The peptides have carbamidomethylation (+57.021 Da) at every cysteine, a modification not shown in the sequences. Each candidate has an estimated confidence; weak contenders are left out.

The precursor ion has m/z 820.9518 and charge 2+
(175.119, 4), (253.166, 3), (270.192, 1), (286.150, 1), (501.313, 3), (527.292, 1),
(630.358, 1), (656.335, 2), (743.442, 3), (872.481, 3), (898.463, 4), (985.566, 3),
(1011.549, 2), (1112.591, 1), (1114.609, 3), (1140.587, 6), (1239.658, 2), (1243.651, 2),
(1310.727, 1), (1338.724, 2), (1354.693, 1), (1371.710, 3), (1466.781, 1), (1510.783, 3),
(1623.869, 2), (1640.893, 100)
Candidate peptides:
1) IRQEEIEIEVVQR - 99%
Molecular formula: C70H121N21O24 | Precursor error: -0.2 ppm | Bond coverage: 11 of 12
Interpreted peaks:
ion	m/z
y1	175.119
y4	501.313
y5	630.358
y6	743.442
y7	872.481
y8	985.566
y9	1114.609
y10	1243.651
y11	1371.710
b2	270.192
b4	527.292
b5	656.335
b7	898.463
b8	1011.549
b9	1140.587
b10	1239.658
b11	1338.724
b12	1466.781
y2-NH3	286.150
y11-NH3	1354.693
y12-NH3	1510.783
b2-NH3	253.166
a9	1112.591
a11	1310.727
precursor	1640.893

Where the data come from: The sample: material: cells. Digestion protease: trypsin. The spectra were recorded on Orbitrap Fusion Lumos.